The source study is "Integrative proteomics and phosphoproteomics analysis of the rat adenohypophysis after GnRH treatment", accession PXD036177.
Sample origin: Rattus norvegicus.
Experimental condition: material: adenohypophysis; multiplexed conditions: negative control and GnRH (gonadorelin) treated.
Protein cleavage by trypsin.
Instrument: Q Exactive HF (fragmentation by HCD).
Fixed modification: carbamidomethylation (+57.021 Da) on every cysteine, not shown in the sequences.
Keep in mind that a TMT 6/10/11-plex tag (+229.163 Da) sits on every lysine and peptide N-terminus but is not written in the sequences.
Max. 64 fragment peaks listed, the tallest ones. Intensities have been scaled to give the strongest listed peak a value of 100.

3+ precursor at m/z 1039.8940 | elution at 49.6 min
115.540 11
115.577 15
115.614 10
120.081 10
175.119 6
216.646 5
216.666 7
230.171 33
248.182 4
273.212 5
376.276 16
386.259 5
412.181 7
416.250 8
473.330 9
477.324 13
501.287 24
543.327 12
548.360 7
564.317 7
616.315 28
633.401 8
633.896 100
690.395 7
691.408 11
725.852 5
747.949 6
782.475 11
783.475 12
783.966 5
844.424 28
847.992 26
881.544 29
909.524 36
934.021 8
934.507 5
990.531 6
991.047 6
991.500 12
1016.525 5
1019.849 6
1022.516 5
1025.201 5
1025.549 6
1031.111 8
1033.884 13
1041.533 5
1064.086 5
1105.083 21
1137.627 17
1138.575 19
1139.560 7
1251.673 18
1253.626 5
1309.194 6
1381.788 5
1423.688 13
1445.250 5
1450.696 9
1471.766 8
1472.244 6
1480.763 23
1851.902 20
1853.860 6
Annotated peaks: 120.081 is Imm-F, 230.171 is cleaved tag, 376.276 is y(1), 386.259 is b(2), 477.324 is y(2), 501.287 is b(3), 548.360 is y(3), 616.315 is b(4), 633.896 is y(7)(2+), 691.408 is y(8)(2+), 747.949 is y(9)(2+), 783.475 is y(10)(2+), 844.424 is b(6), 847.992 is y(11)(2+), 909.524 is y(6), 934.021 is y(13)(2+), 991.500 is b(7), 1033.884 is p-H2O(3+), 1064.086 is y(15)(2+), 1105.083 is b(16)(2+), 1137.627 is y(16)(2+), 1138.575 is b(8), 1251.673 is y(18)(2+), 1309.194 is y(19)(2+), 1381.788 is y(8), 1423.688 is b(11), 1851.902 is b(15)
Proposed sequence: GVDDLDFFIGDEAIDKPTYATK, probability 99%
Formula: C134[13C]12H224N27[15N]3O44 | Calculated monoisotopic mass: 3116.6526 Da | Share of listed intensity explained: 63% | Taxon: Rattus norvegicus | Precursor neutral mass: 3116.660 Da